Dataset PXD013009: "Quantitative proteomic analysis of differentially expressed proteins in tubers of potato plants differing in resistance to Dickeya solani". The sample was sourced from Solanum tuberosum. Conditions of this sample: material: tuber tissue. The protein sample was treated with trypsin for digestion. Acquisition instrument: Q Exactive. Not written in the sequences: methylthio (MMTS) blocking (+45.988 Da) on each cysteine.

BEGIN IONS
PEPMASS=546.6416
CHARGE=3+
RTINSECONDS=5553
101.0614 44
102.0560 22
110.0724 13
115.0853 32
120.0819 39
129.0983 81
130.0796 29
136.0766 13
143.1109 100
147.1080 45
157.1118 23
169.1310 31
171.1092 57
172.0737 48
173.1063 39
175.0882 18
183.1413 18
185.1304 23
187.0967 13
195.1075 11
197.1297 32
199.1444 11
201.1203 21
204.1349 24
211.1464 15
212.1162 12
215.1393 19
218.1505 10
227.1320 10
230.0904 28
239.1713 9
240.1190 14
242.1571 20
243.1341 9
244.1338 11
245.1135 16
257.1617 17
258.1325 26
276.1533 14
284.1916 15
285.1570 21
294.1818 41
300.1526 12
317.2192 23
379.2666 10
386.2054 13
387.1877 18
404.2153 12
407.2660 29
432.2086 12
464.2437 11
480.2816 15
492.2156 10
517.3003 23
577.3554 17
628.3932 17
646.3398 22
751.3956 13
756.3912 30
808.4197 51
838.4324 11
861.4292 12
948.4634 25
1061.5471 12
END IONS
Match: GLLPPVISSQELQEK - 90%
Monoisotopic mass: 1636.9036 Da
Error: -0.4 ppm
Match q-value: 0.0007
Measured neutral mass: 1636.903 Da
Ions assigned:
276.1533: y2+
404.2153: y3+
517.3003: y4+
646.3398: y5+
861.4292: y7+
948.4634: y8+
1061.5471: y9+
284.1916: b3+
386.2054: y3-H2O+
387.1877: y3-NH3+
756.3912: y6-H2O+
102.0560: immonium E